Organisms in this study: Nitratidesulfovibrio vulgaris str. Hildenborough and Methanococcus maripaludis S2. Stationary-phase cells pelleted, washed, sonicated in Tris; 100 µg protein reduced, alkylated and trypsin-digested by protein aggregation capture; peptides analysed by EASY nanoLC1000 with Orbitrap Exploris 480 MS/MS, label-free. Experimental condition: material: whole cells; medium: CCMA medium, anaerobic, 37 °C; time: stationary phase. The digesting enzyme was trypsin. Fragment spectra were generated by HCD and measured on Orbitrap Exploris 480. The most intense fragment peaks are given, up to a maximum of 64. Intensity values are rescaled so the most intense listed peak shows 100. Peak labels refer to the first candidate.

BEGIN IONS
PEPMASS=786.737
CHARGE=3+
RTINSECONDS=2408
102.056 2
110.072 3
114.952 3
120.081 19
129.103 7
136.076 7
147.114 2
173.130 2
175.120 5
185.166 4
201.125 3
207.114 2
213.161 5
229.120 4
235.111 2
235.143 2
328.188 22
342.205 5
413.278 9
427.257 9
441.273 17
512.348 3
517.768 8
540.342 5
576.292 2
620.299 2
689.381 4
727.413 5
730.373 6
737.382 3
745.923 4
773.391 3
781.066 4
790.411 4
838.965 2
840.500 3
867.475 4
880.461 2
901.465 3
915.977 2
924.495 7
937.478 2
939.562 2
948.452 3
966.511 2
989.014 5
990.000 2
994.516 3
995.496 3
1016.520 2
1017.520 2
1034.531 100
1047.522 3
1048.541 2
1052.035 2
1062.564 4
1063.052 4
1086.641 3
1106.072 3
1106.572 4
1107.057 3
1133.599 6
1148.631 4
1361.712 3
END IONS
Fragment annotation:
y1 +R 175.120
y9 995.496
y10++ +R 576.292
y12++ +LI 689.381
y13++ +I 745.923
y14++ +W 838.965
y15++ +G 867.475
y16++ +N 924.495
y17++ +E 989.014
y18++ +F 1062.564
y19++ +S 1106.072
b2 +FS 235.111
y16-NH3++ 915.977
a2 207.114
precursor-NH3+++ 781.066
Imm-E 102.056
Imm-F 120.081
Imm-Y 136.076
y19++ 13C 1106.572
Proposed sequence: FSFENGWILIRPSGTESYVR
Certainty: firm, 99%
Modifications: none | Formula: C109H160N28O31 | Theoretical neutral mass: 2357.1804 Da | Bond coverage: 11 of 19 | Taxon: Methanococcus maripaludis
Likely interfering peptide: VLDLVPFGLTSGEAR, charge 2, m/z 787.44; its peaks: b2 213.161, b3 328.188, b4 441.273, b5 540.342, y6 620.299, y8 790.411, y9 937.478, y10 1034.531, y11 1133.599, y13 1361.712